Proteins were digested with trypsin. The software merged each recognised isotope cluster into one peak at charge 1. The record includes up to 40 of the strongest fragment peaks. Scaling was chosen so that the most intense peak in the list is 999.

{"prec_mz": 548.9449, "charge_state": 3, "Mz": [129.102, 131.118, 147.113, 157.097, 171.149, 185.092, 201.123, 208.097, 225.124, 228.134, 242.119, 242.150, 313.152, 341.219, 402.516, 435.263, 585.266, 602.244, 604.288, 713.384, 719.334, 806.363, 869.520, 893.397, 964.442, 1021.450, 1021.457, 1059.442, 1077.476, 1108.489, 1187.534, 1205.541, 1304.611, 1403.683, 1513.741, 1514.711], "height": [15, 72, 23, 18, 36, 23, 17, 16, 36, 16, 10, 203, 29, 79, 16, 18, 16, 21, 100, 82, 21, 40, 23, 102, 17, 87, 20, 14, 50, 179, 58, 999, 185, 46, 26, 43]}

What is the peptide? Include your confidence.
LQVVPSGASSDGERDK - 99%

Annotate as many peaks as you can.
1205.541 is y_12, 242.150 is b_2, 1304.611 is y_13, 1108.489 is y_11, 893.397 is y_8, 341.219 is b_3, 1187.534 is y_12-H2O, 1403.683 is y_14, 1514.711 is y_15-NH3, 806.363 is y_7, 225.124 is b_2-NH3, 313.152 is int. PSGA, 147.113 is y_1, 185.092 is int. PS, 719.334 is y_6, 1021.457 is y_10, 157.097 is int. PS-CO, 964.442 is y_9, 228.134 is int. QV, 129.102 is y_1-H2O

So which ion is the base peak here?
The ion at m/z 1205.541 is y_12, corresponding to the last 12 residues (PSGASSDGERDK), charge 1+.

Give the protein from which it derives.
Iroquois-class homeodomain protein IRX-5-like isoform X1 (LOC113505420, A0A7E5WTL4, Trichoplusia ni), residues 318 to 333.